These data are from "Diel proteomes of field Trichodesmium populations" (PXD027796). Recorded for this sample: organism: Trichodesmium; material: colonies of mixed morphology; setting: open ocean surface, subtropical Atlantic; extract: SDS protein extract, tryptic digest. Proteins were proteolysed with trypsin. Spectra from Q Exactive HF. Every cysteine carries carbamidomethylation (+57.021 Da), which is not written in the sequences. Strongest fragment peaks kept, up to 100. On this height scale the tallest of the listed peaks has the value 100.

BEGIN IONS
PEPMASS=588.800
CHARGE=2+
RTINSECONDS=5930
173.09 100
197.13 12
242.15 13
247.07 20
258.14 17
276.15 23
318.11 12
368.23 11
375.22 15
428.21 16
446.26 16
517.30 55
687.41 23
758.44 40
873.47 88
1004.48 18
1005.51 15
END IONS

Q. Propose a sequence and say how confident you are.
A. TAMDAGIAAVEK 0.99

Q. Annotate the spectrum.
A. b2 (173.09); internal AGI (242.15); internal MD (247.07); y2-H2O (258.14); y2 (276.15); internal AMD (318.11); y3 (375.22); y4 (446.26); y5 (517.30); y7 (687.41); y8 (758.44); y9 (873.47)

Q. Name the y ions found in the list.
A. y2, y3, y4, y5, y7, y8 and y9.

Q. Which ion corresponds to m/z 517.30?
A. Ion: y5. m/z: 517.30. Corresponds to the last 5 residues (AAVEK), charge 1+.

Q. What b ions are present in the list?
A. b2.